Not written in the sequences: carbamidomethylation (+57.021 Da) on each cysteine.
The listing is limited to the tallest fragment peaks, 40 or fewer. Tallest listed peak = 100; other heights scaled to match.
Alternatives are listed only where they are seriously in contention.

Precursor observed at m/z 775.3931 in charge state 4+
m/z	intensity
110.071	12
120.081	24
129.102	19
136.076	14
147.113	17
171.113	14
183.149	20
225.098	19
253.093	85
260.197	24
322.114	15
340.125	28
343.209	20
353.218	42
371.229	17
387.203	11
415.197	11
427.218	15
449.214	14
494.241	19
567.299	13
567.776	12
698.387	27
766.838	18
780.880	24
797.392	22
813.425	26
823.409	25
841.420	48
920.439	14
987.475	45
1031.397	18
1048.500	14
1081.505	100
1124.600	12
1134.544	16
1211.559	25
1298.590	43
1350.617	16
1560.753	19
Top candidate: YREPPPTPPGYIGIPITDFPEGHSHPAR
Probability correct: 90%
Modified residues: none
Chemical formula: C143H208N38O40
Monoisotopic mass: 3097.5410 Da
Error: +0.7 ppm
Intensity explained: 38%
Cleavages seen: 8 of 27
Protein: Rap guanine nucleotide exchange factor 2 (RAPGEF2, Q9Y4G8)
Position in protein: 1396-1423
Neutral mass: 3097.543 Da
Residues whose order the peaks leave open: Y1-E3, P4-T7, P8-I14, P15-I16, T17-D18, P20-H23, S24-H25, P26-R28
Annotated peaks: 343.209 is y_3 | 567.299 is y_5 | 987.475 is y_9 | 494.241 is y_9²⁺ | 1134.544 is y_10 | 567.776 is y_10²⁺ | 1350.617 is y_12 | 1560.753 is y_14 | 780.880 is y_14²⁺ | 449.214 is b_3 | 841.420 is b_7 | 823.409 is b_7-H2O | 813.425 is a_7 | 415.197 is PPGY internal | 427.218 is PITD internal | 110.071 is Imm-H | 120.081 is Imm-F | 136.076 is Imm-Y

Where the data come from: The sample was obtained from Homo sapiens. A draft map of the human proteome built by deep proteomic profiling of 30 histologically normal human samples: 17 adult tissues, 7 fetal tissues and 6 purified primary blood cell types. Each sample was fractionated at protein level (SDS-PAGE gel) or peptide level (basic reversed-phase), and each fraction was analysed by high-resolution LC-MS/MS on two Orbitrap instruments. Sample conditions: clinical group: histologically normal; time: adult; material: frontal cortex; extract: basic reversed-phase peptide fractionation; method: basic reversed-phase fractionation, LTQ Orbitrap Elite; fraction: 14. The digest was prepared with trypsin. The peptide ions were fragmented by HCD.